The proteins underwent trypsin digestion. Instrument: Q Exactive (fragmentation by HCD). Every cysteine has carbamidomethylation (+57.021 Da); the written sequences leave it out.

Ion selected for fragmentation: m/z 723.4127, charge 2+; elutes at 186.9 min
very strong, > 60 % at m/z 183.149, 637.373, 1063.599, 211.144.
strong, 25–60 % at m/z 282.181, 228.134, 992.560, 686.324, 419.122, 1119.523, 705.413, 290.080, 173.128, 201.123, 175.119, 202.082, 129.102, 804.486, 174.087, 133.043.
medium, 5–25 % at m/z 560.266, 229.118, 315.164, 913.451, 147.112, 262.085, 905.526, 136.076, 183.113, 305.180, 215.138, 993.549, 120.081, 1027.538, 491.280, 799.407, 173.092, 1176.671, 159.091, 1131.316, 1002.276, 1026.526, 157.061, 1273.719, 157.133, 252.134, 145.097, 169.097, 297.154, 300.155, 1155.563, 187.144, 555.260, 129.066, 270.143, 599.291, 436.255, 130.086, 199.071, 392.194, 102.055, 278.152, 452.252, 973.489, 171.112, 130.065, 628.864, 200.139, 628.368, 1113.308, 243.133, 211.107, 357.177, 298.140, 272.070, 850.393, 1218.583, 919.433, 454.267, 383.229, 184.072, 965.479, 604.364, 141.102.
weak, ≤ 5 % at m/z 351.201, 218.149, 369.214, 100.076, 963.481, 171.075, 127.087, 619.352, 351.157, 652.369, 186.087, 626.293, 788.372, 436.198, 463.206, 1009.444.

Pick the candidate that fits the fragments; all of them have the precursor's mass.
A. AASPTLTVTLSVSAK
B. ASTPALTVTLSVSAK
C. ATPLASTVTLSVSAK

Answer: C, ATPLASTVTLSVSAK. How many b and y ions match? 9 for A, 9 for B and 17 for C.

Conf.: 0.99
Peak labels:
- 129.102: y1-18
- 130.086: y1-17
- 145.097: a2
- 147.112: y1
- 173.092: b2
- 200.139: y2-18
- 201.123: y2-17
- 218.149: y2
- 252.134: b3-18
- 270.143: b3
- 282.181: int. PLA
- 305.180: y3
- 369.214: int. PLAS
- 383.229: b4
- 436.255: b5-18
- 454.267: b5
- 491.280: y5
- 604.364: y6
- 628.368: y13-18^2
- 628.864: y13-17^2
- 637.373: y13^2
- 705.413: y7
- 804.486: y8
- 905.526: y9
- 992.560: y10
- 1063.599: y11
- 1176.671: y12
- 1273.719: y13
Apparently also in the isolation window: CEELNISGGFYR, charge 2, m/z 722.83; its peaks: y1 175.119, b2 290.080, b3 419.122, y5 599.291, y6 686.324, y7 799.407, y8 913.451